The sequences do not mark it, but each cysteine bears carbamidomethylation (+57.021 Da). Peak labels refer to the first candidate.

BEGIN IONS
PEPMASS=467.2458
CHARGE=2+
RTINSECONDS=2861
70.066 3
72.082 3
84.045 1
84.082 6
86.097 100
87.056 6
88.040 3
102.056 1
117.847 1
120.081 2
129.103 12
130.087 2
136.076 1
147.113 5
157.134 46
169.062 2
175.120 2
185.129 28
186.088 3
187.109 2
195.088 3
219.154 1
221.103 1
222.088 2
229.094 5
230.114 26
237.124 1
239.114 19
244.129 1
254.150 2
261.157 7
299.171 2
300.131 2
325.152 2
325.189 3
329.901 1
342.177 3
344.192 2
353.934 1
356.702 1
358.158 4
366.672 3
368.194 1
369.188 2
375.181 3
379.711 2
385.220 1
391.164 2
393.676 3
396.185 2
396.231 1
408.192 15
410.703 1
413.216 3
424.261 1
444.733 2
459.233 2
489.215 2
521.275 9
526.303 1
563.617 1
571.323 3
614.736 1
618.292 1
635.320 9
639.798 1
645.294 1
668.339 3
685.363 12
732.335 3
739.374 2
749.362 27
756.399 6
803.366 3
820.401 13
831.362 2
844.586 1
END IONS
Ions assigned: y(1) +K 147.113, y(2) +N 261.157, y(3) +M(+15.99) 408.192, y(4) +I 521.275, y(5) +N 635.320, y(6) +N 749.362, y(6)^2+ 375.181, y(7) +A 820.401, y(7)^2+ 410.703, b(2) +LA 185.129, b(3) +N 299.171, b(4) +N 413.216, b(5) +I 526.303, y(1)-H2O 129.103, y(1)-NH3 130.087, y(2)-NH3 244.129, y(3)-CH4SO 344.192, y(3)-NH3 391.164, y(5)-CH4SO 571.323, y(5)-NH3 618.292, y(6)-CH4SO 685.363, y(6)-NH3 732.335, y(6)-NH3^2+ 366.672, y(7)-CH4SO 756.399, y(7)-NH3 803.366, b(4)-NH3 396.185, a(2) 157.134, a(4) 385.220, int. AN 186.088, int. NN 229.094, int. ANN 300.131, int. NNI 342.177, int. NNIM(+15.99) 489.215, immonium K-NH3 84.082, immonium L/I 86.097, immonium N 87.056
Sequence: LANNIM(+15.99)NK
Probability: 99%
Competing matches: n/a
Chemical formula: C38H68N12O13S | Calculated monoisotopic mass: 932.4750 Da | Error: +2.2 ppm | Cleavages seen: 7 of 7 | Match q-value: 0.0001 | Organism: Saccharomyces cerevisiae | Measured neutral mass: 932.477 Da | Order taken from the database: none

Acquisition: Species sampled: Saccharomyces cerevisiae. Sample conditions: treatment: anti-FLAG pull-down (bait Xrn1-FLAG); extract: SDS-PAGE in-gel tryptic digest. The peptides result from digestion with trypsin. Measured on Q Exactive (HCD).